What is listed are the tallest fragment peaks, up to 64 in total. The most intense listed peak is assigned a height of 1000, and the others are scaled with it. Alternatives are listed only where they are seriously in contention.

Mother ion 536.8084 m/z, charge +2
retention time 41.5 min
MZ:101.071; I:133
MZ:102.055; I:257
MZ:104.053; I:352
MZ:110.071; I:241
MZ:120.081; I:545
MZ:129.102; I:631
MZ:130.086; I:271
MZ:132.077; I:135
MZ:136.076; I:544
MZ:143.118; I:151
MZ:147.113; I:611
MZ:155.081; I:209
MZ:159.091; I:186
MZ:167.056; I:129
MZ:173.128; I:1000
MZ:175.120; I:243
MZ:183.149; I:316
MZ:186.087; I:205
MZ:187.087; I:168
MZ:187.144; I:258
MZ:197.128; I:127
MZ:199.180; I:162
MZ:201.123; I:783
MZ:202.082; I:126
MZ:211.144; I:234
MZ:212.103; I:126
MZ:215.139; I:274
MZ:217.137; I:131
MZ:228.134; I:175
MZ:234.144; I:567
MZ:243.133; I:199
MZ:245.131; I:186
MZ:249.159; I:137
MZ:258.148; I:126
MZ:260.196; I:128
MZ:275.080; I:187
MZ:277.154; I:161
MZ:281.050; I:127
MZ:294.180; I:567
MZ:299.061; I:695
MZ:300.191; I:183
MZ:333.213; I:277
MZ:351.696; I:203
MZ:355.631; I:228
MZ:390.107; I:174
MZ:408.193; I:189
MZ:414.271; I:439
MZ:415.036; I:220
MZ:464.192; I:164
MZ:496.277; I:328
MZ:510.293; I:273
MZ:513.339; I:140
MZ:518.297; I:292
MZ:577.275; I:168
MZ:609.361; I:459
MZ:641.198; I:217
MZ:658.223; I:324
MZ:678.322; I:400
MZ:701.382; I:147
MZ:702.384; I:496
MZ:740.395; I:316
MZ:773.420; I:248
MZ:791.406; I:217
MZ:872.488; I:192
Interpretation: SLVAPMDVLK (confidence 0.99)
PTMs: none; Formula: C48H85N11O14S; Theoretical neutral mass: 1071.5998 Da; Mass error: +2.3 ppm; Order taken from the database: S1-L2, P5-V8
Assignments: 104.053 = immonium M, 129.102 = y1-H2O, 130.086 = y1-NH3, 147.113 = y1, 173.128 = a2, 201.123 = b2, 260.196 = y2, 300.191 = b3, 351.696 = y6++, 702.384 = y6, 773.420 = y7, 872.488 = y8
Probably co-isolated: NC[Carbamidomethyl]DPNGPLMLYVSK/3 at m/z 536.59, with 234.144 = y2, 275.080 = b2, 333.213 = y3, 390.107 = b3, 496.277 = y4, 609.361 = y5, 658.223 = b6, 740.395 = y6

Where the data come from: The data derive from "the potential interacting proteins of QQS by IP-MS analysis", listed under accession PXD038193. Species of origin: Arabidopsis thaliana. Sample conditions: material: anthers; time: flower stage 12-15; genotype: QQS overexpression (35S:QQS-Flag); extract: anti-FLAG immunoprecipitation. Digestion: trypsin. These are HCD spectra acquired on LTQ.